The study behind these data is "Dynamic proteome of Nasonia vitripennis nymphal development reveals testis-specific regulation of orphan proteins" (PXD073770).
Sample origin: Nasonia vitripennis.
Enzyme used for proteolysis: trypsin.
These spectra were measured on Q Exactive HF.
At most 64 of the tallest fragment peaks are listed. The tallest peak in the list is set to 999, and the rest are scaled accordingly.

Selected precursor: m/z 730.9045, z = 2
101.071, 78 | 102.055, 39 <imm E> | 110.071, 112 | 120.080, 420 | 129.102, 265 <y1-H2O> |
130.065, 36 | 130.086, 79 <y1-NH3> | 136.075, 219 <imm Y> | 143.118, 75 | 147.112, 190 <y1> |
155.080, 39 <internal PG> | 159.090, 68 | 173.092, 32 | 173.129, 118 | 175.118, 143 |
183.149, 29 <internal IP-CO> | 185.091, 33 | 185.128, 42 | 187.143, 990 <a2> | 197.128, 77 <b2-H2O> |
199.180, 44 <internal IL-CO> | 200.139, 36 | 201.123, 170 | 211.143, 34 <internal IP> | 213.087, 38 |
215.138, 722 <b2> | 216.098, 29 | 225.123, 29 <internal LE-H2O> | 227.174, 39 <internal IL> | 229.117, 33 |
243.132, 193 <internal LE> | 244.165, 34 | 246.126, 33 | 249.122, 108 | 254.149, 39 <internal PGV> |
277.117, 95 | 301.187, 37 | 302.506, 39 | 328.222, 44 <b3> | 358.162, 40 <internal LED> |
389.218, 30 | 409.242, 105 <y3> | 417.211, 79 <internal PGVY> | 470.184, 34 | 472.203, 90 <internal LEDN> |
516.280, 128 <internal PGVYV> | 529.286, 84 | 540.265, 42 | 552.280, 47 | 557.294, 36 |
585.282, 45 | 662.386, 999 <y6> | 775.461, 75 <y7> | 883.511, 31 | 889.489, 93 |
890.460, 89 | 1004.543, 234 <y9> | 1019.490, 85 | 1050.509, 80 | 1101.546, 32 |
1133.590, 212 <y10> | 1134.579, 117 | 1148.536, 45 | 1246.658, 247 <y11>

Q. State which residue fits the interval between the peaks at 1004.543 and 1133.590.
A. The step is 129.047; glutamate (E) has residue mass 129.043 and matches it.

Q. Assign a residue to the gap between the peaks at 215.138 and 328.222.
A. Between the peaks lies a gap of 113.084, matching leucine or isoleucine (L/I), for which the residue mass is 113.084.

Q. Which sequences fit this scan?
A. TILEDNIPGVYVK - 99%

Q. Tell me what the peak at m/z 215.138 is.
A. m/z 215.138: b2, the first 2 residues (TI), charge 1+.